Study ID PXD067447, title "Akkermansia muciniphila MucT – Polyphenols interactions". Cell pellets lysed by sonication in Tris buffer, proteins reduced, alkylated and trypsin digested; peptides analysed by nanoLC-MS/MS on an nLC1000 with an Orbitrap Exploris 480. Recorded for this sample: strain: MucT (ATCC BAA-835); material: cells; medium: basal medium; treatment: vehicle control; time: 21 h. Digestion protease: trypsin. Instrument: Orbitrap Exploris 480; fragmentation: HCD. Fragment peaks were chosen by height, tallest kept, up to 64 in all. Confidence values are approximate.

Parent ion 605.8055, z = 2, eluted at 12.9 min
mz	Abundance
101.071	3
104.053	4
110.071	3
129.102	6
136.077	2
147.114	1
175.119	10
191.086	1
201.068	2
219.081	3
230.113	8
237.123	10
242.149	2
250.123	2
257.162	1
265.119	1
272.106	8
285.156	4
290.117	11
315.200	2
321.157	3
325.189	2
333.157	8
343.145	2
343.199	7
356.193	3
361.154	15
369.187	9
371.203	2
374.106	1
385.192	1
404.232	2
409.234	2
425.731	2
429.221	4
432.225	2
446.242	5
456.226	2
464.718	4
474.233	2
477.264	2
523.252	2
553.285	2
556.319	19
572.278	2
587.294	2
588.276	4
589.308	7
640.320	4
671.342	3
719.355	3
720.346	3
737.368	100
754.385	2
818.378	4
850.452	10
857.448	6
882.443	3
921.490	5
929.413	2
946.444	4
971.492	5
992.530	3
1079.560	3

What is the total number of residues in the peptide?
12 residues.

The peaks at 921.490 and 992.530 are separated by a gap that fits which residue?
A difference of 71.040 is observed; it matches alanine (A), residue mass 71.037.

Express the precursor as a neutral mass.
Result 1209.596 Da; calc: (m/z − 1.00728) × 2.

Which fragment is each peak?
y1 (175.119), y3 (409.234), y5 (553.285), y6 (640.320), y7 (737.368), y7++ (369.187), y8 (850.452), y8++ (425.731), y9 (921.490), y10 (992.530), y11 (1079.560), b2 (219.081), b3 (290.117), b4 (361.154), y7-H2O (719.355), y7-NH3 (720.346), b2-H2O (201.068), b3-H2O (272.106), b4-H2O (343.145), b5-H2O (456.226), a2 (191.086), a4 (333.157), internal SAA (230.113), internal SAAL (343.199), imm. M (104.053), imm. H (110.071)

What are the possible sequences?
  MSAALPSGSPHR - 99%